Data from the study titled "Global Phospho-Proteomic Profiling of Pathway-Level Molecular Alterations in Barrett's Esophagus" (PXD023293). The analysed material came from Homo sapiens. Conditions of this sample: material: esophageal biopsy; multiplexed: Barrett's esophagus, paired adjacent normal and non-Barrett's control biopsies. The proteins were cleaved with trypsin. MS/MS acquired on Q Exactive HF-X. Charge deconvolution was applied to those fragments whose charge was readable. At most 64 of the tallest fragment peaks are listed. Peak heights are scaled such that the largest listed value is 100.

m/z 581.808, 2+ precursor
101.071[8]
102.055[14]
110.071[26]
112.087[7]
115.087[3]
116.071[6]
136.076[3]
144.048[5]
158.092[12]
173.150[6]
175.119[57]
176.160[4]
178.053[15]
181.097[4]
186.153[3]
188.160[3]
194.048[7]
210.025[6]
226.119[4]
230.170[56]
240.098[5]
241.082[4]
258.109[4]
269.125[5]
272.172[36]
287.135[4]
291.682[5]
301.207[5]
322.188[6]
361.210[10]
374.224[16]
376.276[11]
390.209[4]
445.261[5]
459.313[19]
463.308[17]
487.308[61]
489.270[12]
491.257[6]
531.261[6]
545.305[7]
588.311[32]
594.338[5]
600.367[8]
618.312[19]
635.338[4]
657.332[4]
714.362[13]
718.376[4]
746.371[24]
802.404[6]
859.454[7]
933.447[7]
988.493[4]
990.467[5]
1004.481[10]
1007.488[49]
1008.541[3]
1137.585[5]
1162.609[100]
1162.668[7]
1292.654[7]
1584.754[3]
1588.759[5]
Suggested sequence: [+229.1629]-MQEQLER
Certainty: 95%
PTMs: a TMT 6/10/11-plex tag on the N-terminus; Formula: C45[13C]4H84N13[15N]O16S; Theoretical neutral mass: 1161.6015 Da; Bond coverage: 6 of 6; Protein match: Mitotic spindle assembly checkpoint protein MAD1 (MAD1L1, Q9Y6D9); Protein positions: 124-130; Species: Homo sapiens; Measured neutral mass: 1161.601 Da; Order not shown by the fragments: none
Annotated peaks: 101.07 -> imm(Q) | 102.06 -> imm(E) | 112.09 -> imm(R-NH3) | 158.09 -> y1-NH3 | 175.12 -> y1 | 230.17 -> cleaved tag | 287.14 -> y2-NH3 | 361.21 -> b1 | 489.27 -> b2 | 545.31 -> y4 | 618.31 -> b3 | 718.38 -> a4 | 746.37 -> b4 | 802.40 -> y6 | 859.45 -> b5 | 988.49 -> b6 | 1162.61 -> prec